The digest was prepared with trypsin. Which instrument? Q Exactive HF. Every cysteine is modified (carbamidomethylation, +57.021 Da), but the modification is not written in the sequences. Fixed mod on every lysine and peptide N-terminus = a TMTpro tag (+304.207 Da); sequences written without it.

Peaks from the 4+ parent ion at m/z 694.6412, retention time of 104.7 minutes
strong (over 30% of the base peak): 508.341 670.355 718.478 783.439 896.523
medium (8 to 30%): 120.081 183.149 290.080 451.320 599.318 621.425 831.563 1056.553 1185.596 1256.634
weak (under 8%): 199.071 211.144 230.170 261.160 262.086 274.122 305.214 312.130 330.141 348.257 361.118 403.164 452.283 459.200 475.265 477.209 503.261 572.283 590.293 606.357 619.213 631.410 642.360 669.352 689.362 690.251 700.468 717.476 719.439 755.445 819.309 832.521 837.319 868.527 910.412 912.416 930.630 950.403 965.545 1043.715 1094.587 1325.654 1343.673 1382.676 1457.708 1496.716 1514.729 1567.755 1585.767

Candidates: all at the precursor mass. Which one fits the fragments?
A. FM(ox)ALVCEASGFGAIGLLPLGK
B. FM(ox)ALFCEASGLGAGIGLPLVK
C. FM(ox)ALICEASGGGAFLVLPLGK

It is C, FM(ox)ALICEASGGGAFLVLPLGK. The matched b and y ions number 9 for A, 7 for B and 20 for C.

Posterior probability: 0.99
Explained peaks:
120.08,Imm-F
183.15,internal LP-CO
211.14,internal LP
261.16,internal FL
262.09,internal CE-CO
274.12,internal IC
290.08,internal CE
305.21,cleaved tag
361.12,internal CEA
403.16,internal ICE
451.32,y1
452.28,b1
508.34,y2
599.32,b2
606.36,b3-CH4SO
621.43,y3
631.41,y9++
642.36,a3
670.36,b3
700.47,y4-H2O
718.48,y4
719.44,b4-CH4SO
755.45,a4
783.44,b4
831.56,y5
832.52,b5-CH4SO
868.53,a5
896.52,b5
930.63,y6
1043.72,y7
1056.55,b6
1185.60,b7
1256.63,b8
1325.65,b9-H2O
1343.67,b9
1382.68,b10-H2O
1457.71,b11
1496.72,b12-H2O
1514.73,b12
1567.76,b13-H2O
1585.77,b13